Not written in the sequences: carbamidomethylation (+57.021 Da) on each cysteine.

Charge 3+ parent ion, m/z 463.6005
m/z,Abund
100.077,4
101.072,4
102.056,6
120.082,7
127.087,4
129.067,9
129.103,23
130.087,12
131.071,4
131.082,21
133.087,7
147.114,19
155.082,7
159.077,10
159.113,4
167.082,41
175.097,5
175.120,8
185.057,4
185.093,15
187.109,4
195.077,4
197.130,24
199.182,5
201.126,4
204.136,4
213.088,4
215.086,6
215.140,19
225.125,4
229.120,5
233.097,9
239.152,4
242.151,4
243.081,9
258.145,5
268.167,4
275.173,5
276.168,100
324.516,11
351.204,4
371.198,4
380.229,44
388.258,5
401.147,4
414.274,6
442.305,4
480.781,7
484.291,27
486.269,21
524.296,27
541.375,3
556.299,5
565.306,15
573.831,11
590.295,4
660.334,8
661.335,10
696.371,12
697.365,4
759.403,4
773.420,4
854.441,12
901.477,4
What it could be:
#1 EIVSSTRLDLQK	99%
Modifications: none
Intensity explained: 22%
Backbone bonds with an ion: 7 of 11
Protein's organism: Homo sapiens
Fragment matches: 101.072 (imm Q) | 102.056 (a1) | 129.103 (y1-H2O) | 130.087 (y1-NH3) | 147.114 (y1) | 215.140 (a2) | 225.125 (b2-H2O) | 258.145 (y2-NH3) | 275.173 (y2) | 388.258 (y3) | 480.781 (y8++) | 524.296 (y9++) | 573.831 (y10++) | 773.420 (b7)

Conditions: The material is from Homo sapiens. Sample conditions: method: Q Exactive, LC-MS/MS. Digestion: trypsin. These are HCD spectra.